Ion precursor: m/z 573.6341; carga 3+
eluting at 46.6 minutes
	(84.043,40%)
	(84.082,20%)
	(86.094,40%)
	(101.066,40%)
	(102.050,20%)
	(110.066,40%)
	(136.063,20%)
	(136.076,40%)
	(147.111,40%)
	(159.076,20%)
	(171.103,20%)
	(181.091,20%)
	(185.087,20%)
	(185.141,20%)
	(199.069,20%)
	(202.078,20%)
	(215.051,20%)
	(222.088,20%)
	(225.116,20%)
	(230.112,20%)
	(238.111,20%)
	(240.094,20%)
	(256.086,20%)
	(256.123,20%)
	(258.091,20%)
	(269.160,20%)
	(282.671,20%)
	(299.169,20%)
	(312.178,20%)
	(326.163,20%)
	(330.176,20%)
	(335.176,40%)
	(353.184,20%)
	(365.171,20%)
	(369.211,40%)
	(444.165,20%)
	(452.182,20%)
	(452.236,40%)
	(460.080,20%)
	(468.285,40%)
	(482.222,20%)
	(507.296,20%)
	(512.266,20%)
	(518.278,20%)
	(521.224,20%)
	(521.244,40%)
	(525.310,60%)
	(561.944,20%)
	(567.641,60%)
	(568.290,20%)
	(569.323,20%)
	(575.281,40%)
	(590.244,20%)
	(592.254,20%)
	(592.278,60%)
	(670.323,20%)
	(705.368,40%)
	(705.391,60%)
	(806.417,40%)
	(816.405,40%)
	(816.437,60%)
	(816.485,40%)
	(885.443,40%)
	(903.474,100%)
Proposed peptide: IPSAVGYQPTLAGEMGK
Conf.: 99%
Elemental formula: C76H123N19O24S | Backbone bonds with an ion: 10 of 16 | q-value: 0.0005 | Species: Helicobacter pylori | Precursor neutral mass: 1717.880 Da
Labelled peaks: 903.474 is y9 | 525.310 is b6 | 567.641 is parent-H2O^3 | 592.278 is y6 | 816.437 is b8 | 86.094 is immonium L/I | 136.076 is immonium Y | 147.111 is y1 | 335.176 is y3 | 369.211 is b4 | 452.236 is y9^2 | 468.285 is b5 | 521.244 is y5 | 705.368 is y7 | 806.417 is y8 | 885.443 is y9-H2O | 84.082 is immonium K-NH3 | 159.076 is int. SA | 353.184 is y7^2 | 507.296 is b6-H2O

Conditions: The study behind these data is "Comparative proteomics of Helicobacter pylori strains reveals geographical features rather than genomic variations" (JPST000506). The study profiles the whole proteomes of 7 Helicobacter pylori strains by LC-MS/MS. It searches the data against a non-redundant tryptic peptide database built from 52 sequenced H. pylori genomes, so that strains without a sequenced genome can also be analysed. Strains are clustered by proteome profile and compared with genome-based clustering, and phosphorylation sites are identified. The sample: organism: Helicobacter pylori. The protein sample was treated with trypsin for digestion.